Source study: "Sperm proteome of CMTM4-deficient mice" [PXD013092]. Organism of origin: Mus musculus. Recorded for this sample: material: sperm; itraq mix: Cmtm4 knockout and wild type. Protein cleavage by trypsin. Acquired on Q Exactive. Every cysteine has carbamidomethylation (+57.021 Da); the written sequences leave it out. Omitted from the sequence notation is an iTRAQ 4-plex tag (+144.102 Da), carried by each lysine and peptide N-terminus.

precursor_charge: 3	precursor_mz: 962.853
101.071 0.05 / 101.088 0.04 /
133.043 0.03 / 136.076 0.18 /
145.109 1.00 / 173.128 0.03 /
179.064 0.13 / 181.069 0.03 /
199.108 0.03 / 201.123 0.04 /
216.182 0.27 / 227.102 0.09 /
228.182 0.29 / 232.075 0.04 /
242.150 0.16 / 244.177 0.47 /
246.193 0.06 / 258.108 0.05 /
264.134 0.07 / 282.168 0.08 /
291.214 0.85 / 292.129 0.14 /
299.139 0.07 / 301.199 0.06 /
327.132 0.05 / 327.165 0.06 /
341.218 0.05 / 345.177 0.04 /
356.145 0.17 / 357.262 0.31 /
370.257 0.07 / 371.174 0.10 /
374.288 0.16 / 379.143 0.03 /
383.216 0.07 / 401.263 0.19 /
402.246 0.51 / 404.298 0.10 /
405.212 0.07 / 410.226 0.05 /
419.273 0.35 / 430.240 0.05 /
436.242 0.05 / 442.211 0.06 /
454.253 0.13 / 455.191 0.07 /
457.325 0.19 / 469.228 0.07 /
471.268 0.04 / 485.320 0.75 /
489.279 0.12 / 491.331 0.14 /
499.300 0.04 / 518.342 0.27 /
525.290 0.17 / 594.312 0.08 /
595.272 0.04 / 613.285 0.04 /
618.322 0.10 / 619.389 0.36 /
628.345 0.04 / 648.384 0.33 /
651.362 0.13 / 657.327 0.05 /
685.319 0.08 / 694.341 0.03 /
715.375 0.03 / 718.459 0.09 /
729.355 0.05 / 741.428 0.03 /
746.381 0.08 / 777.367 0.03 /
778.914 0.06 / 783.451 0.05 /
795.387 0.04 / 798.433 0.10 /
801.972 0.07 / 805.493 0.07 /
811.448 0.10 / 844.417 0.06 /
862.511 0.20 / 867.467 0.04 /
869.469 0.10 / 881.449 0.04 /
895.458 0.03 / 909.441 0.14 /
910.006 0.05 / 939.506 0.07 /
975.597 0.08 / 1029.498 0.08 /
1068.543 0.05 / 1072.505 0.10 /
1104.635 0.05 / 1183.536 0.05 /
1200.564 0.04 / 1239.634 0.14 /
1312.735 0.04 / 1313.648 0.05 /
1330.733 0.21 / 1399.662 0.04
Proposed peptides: {"VLQYYQESEKPEELGSVTVQK": 0.99}
Formula: C121[13C]9H208N29[15N]3O41; Calculated monoisotopic mass: 2885.5388 Da; Explained intensity: 70%; Bond coverage: 18 of 20; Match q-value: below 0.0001; Protein match: Mitochondrial carrier homolog 2 (Mtch2, Q791V5); Position in protein: 91-111
Peak identities:
101.071: immonium Q
136.076: immonium Y
145.109: cleaved tag
173.128: internal-VT-CO
199.108: internal-PE-CO
201.123: internal-VT
216.182: a1
227.102: internal-PE
242.150: internal-LQ
244.177: b1
258.108: internal-QE
264.134: internal-QY-CO
291.214: y1
292.129: internal-QY
299.139: internal-YY-CO
327.132: internal-YY
345.177: internal-GSVT
356.145: internal-PEE
357.262: b2
370.257: internal-KP
401.263: y2-H2O
402.246: y2-NH3
405.212: internal-LQY
419.273: y2
455.191: internal-QYY
457.325: a3
469.228: internal-PEEL
471.268: internal-SEK-H2O
485.320: b3
489.279: internal-SEK
499.300: internal-EKP
518.342: y3
613.285: internal-PEELGS
618.322: internal-ESEK
619.389: y4
628.345: internal-EKPE
648.384: b4
718.459: y5
778.914: b10²⁺
783.451: a5
801.972: y12²⁺
805.493: y6
811.448: b5
862.511: y7
910.006: y14²⁺
939.506: b6
975.597: y8
1068.543: b7
1104.635: y9
1330.733: y11